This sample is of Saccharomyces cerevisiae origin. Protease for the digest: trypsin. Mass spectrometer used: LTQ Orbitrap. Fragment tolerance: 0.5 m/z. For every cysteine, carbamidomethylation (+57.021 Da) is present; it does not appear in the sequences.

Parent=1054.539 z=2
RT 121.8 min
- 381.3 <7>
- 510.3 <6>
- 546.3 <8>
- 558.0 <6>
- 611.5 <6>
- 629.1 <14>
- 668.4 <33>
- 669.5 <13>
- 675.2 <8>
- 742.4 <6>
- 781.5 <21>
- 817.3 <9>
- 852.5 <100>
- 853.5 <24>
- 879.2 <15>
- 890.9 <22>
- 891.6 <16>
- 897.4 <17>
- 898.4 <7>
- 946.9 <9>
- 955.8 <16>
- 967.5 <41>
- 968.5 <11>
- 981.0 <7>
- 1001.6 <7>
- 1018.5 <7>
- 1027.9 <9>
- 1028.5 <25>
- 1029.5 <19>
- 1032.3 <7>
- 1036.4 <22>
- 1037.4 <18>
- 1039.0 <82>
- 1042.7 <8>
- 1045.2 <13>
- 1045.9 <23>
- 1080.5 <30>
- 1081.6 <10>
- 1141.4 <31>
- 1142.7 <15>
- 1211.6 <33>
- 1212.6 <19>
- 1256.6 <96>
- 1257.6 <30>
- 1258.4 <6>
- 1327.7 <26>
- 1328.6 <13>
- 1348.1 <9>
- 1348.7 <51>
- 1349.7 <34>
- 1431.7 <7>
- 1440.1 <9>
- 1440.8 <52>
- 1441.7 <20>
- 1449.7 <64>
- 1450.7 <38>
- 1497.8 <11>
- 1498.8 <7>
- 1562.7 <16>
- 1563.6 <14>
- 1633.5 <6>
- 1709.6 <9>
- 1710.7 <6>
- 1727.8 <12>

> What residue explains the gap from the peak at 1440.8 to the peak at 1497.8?
Peak-to-peak difference 57.0; matches glycine (G), residue mass 57.0.

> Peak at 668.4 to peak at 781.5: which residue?
Delta = 113.1; match: leucine or isoleucine (L/I) (residue mass 113.1).

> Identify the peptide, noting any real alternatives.
VVEFAITHMIDALGTEFSK
Assignment confidence: 0.99
Runners-up: none

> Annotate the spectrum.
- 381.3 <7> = y3
- 510.3 <6> = y4
- 546.3 <8> = b5
- 558.0 <6> = unassigned
- 611.5 <6> = y5
- 629.1 <14> = unassigned
- 668.4 <33> = y6
- 669.5 <13> = y6 isotope
- 675.2 <8> = y12++
- 742.4 <6> = b7-H2O
- 781.5 <21> = y7
- 817.3 <9> = y15++
- 852.5 <100> = y8
- 853.5 <24> = y8 isotope
- 879.2 <15> = unassigned
- 890.9 <22> = y16++
- 891.6 <16> = unassigned
- 897.4 <17> = b8
- 898.4 <7> = b8 isotope
- 946.9 <9> = unassigned
- 955.8 <16> = y17++
- 967.5 <41> = y9
- 968.5 <11> = y9 isotope
- 981.0 <7> = unassigned
- 1001.6 <7> = unassigned
- 1018.5 <7> = unassigned
- 1027.9 <9> = unassigned
- 1028.5 <25> = b9
- 1029.5 <19> = b9 isotope
- 1032.3 <7> = unassigned
- 1036.4 <22> = unassigned
- 1037.4 <18> = unassigned
- 1039.0 <82> = unassigned
- 1042.7 <8> = unassigned
- 1045.2 <13> = unassigned
- 1045.9 <23> = unassigned
- 1080.5 <30> = y10
- 1081.6 <10> = y10 isotope
- 1141.4 <31> = b10
- 1142.7 <15> = unassigned
- 1211.6 <33> = y11
- 1212.6 <19> = y11 isotope
- 1256.6 <96> = b11
- 1257.6 <30> = b11 isotope
- 1258.4 <6> = unassigned
- 1327.7 <26> = b12
- 1328.6 <13> = b12 isotope
- 1348.1 <9> = unassigned
- 1348.7 <51> = y12
- 1349.7 <34> = y12 isotope
- 1431.7 <7> = y13-H2O
- 1440.1 <9> = unassigned
- 1440.8 <52> = b13
- 1441.7 <20> = b13 isotope
- 1449.7 <64> = y13
- 1450.7 <38> = y13 isotope
- 1497.8 <11> = b14
- 1498.8 <7> = b14 isotope
- 1562.7 <16> = y14
- 1563.6 <14> = y14 isotope
- 1633.5 <6> = unassigned
- 1709.6 <9> = unassigned
- 1710.7 <6> = unassigned
- 1727.8 <12> = b16

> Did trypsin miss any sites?
No, none.

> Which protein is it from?
Proteasome subunit alpha type-1 (SCL1, P21243), residues 202 to 220.

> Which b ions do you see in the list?
b5, b8, b9, b10, b11, b12, b13, b14 and b16.

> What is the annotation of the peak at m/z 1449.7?
The peak at m/z 1449.7 belongs to y13, i.e. the last 13 residues (THMIDALGTEFSK), charge 1+.